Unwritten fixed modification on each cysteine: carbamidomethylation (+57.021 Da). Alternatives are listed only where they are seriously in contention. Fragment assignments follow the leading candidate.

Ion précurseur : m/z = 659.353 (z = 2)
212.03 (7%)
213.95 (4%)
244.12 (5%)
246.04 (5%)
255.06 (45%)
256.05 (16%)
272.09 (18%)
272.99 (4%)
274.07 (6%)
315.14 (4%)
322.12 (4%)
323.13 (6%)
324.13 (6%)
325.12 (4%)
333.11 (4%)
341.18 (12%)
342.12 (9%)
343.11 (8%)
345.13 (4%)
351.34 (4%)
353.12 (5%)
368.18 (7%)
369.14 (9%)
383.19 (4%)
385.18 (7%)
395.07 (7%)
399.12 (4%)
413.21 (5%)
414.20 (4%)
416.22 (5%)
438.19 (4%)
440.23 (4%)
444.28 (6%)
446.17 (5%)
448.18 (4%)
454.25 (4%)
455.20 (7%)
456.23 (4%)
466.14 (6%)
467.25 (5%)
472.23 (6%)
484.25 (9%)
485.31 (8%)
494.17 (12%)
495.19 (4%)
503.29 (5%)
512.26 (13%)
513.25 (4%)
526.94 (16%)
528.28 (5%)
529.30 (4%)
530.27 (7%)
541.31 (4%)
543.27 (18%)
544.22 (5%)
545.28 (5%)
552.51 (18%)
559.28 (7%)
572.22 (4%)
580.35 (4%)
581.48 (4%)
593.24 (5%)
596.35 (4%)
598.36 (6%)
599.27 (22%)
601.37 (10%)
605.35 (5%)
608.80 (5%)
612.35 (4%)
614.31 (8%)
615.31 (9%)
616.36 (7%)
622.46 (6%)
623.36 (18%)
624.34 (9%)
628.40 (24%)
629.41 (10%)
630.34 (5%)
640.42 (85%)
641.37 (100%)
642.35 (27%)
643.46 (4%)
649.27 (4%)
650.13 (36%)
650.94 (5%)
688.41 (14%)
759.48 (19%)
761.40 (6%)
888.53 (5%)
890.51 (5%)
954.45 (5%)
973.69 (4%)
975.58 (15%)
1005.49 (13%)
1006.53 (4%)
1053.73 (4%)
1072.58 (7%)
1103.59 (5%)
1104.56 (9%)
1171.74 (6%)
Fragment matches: 650.13 -> precursor-H2O++ | 759.48 -> y8 | 552.51 -> y11++ | 975.58 -> y10 | 688.41 -> y7 | 601.37 -> y6 | 559.28 -> b5 | 1072.58 -> b11 | 1171.74 -> b12 | 1103.59 -> y11 | 888.53 -> y9 | 416.22 -> y4 | 413.21 -> b4-NH3 | 315.14 -> a3 | 541.31 -> b5-H2O | 612.35 -> b6-H2O
Peptide: TLQSEASGQAVVK, probability 99%
Modified residues: none
Molecular formula: C55H96N16O21
Calculated monoisotopic mass: 1316.6936 Da
Explained intensity: 17%
Cleavages seen: 9 of 12
Order not fixed by the main ion series: T1-L2, G8-Q9, A10-V11

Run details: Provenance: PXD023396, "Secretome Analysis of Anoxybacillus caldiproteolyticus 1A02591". Organism of origin: Thermaerobacillus caldiproteolyticus. The sample: strain: 1A02591; material: culture supernatant (secretome); medium: casein medium (0.3% casein, 0.2% yeast extract, artificial seawater, pH 7.5); time: 12 h growth at 55°C; extract: TCA/acetone precipitated proteins, trypsin digest; genome: JAEILW000000000. Enzymatic digestion was performed using trypsin. Spectra were recorded on LTQ Orbitrap Elite using CID fragmentation. Fragment masses are of low resolution, good to about 0.5 m/z.